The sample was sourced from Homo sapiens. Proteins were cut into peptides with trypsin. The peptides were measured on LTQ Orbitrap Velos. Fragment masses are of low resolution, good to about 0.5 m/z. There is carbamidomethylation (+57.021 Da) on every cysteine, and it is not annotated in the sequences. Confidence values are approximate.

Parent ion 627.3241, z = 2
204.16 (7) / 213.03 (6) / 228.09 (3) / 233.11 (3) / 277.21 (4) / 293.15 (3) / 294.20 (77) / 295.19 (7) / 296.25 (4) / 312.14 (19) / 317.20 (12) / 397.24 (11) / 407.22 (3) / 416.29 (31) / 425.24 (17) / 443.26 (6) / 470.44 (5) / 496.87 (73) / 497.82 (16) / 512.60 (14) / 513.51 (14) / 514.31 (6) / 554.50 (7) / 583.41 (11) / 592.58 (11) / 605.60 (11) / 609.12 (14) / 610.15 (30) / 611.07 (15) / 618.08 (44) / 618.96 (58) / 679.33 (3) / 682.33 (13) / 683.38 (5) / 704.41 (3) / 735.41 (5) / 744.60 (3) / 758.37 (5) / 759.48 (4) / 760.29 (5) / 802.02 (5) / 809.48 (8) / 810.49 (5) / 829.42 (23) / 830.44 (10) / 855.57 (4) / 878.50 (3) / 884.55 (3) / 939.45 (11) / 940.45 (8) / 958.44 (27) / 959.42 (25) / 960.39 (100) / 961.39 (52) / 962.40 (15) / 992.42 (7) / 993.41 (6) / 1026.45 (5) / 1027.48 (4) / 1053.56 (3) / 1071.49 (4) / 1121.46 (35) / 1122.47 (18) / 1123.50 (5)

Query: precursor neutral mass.
Neutral mass: 1252.634 Da; formula: (m/z − 1.00728) × 2.

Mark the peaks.
m/z 294.20: y2
m/z 682.33: y6
m/z 829.42: y7
m/z 958.44: y8
m/z 1121.46: y9
m/z 425.24: b3
m/z 758.37: b6
m/z 960.39: b8
m/z 277.21: y2-NH3
m/z 407.22: b3-H2O
m/z 397.24: a3
m/z 618.08: p-H2O++
m/z 683.38: y6 M+1
m/z 830.44: y7 M+1
m/z 961.39: b8 M+1
m/z 1122.47: y9 M+1

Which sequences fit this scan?
K[Label:2H(4)]YEFGESDLR[Label:13C(6)]
Probability correct: 0.99

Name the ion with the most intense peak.
The peak at m/z 960.39 is assigned to b8, which represents the first 8 residues (KYEFGESD), charge 1+.

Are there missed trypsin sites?
No.

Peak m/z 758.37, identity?
m/z: 758.37 | Ion: b6 | Description: the first 6 residues (KYEFGE), charge 1+